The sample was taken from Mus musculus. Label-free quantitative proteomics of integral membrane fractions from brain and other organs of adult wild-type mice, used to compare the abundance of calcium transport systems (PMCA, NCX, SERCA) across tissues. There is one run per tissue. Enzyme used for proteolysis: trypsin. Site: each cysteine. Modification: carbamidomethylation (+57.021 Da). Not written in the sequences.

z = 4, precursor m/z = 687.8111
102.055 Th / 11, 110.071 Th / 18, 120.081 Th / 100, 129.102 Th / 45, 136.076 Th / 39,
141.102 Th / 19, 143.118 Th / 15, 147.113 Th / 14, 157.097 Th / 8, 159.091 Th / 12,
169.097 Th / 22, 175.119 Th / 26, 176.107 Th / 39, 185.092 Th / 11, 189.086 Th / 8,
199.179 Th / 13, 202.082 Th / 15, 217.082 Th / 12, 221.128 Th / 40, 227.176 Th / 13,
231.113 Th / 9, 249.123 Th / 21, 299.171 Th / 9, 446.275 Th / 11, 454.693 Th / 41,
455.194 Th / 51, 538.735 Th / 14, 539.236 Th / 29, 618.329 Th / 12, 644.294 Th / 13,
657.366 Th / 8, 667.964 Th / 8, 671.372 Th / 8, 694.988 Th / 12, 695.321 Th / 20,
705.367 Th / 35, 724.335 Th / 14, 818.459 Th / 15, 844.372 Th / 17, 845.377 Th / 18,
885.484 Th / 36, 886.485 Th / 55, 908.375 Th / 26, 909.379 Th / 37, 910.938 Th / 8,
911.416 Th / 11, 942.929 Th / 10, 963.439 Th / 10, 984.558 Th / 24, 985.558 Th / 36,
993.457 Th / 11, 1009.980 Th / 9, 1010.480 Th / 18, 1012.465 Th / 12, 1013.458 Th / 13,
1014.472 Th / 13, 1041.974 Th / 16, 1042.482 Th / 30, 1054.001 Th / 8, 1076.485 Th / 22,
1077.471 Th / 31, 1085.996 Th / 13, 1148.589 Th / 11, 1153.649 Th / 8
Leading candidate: FTNSESPTSYSHM[+15.9949]DSDKLSGLWSR [90%]
Mods: oxidation on M13; Molecular formula: C117H174N32O43S; Mass error: +0.7 ppm; Intensity explained: 38%; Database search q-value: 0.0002; From protein: Torsin-1A-interacting protein 2 (Tor1aip2, Q8BYU6); Order not shown by the fragments: F1-T2, N3-S6, S9-D14, S15-K17, G20-S23
Identified fragments:
- 120.081: imm. F
- 221.128: a2
- 136.076: imm. Y
- 705.367: y6
- 1042.482: y18²⁺ M+1
- 175.119: y1
- 1076.485: y19-H2O²⁺
- 249.123: b2
- 695.321: y18³⁺ M+1
- 1010.480: y18-CH4SO²⁺ M+1
- 110.071: imm. H
- 1041.974: y18²⁺
- 818.459: y7
- 694.988: y18³⁺
- 618.329: y5
- 159.091: imm. W
- 1148.589: y10
- 102.055: imm. E
- 993.457: y17²⁺
- 942.929: y16²⁺
- 1009.980: y18-CH4SO²⁺
- 231.113: b2-H2O